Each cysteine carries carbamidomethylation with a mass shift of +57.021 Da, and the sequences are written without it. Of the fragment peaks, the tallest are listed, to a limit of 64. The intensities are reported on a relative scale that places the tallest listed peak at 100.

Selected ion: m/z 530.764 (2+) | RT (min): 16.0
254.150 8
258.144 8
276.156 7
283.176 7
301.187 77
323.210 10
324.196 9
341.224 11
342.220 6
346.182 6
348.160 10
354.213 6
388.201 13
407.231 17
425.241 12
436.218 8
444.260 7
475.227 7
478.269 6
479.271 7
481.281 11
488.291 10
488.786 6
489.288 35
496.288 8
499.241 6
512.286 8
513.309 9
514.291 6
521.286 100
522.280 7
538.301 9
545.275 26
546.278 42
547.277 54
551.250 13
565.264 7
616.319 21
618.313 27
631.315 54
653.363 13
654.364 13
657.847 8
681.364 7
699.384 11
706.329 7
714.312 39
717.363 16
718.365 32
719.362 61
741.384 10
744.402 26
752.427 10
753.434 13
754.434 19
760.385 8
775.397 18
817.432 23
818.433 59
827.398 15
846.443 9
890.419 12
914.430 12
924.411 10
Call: GGAMLGVEGNR (confidence 90%)
Protein: FAD-binding domain protein (MXAN_4302, Q1D4E6) | Precursor neutral mass: 1059.513 Da | Stretches of unproven order: G1-M4, G6-V7, G9-R11
Peak labels: 346.18 is y3, 475.23 is y4, 631.32 is y6, 744.40 is y7

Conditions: Taxon: Myxococcus xanthus DK 1622. The sample: strain: DK1622 background; material: cells. The digesting enzyme was trypsin. Fragmentation was carried out by HCD, with Orbitrap Exploris 480 as the instrument.